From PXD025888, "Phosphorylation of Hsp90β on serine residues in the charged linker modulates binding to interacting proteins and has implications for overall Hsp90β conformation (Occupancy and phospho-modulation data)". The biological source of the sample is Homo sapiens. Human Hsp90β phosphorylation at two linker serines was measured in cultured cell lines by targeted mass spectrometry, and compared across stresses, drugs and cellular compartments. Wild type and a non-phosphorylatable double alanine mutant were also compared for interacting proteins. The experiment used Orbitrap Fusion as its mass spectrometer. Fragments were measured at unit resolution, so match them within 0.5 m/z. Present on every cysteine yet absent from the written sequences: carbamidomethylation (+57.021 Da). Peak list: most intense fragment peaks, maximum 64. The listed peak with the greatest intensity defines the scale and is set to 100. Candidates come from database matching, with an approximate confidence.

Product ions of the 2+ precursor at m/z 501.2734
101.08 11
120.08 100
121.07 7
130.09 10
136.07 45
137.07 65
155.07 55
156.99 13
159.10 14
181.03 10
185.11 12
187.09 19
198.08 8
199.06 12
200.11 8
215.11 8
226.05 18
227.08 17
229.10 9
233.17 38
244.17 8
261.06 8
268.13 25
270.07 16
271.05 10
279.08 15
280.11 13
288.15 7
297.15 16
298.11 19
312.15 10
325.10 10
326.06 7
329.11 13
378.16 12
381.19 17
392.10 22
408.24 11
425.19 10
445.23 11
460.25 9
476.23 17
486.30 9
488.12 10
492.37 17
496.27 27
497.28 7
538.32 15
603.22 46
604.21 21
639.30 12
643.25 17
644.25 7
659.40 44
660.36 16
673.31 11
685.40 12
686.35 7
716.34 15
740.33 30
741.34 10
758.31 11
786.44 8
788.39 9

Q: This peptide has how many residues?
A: 8 residues long.

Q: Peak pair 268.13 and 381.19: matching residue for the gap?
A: Peak-to-peak difference 113.06; matches leucine or isoleucine (L/I), residue mass 113.08.

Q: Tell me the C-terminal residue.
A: K (lysine).

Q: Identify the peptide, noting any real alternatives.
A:
1. QDVYDLLK(+8.01): 0.99

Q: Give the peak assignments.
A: 101.08 a1, 136.07 immonium Y, 137.07 y1-H2O, 155.07 y1, 226.05 b2-H2O, 244.17 b2, 268.13 y2, 325.10 b3-H2O, 381.19 y3, 488.12 b4-H2O, 492.37 p-H2O 2+, 496.27 y4, 497.28 y4 13C, 603.22 b5-H2O, 659.40 y5, 660.36 y5 13C, 716.34 b6-H2O, 758.31 y6

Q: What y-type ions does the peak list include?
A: y1, y2, y3, y4, y5 and y6.

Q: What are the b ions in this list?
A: b2.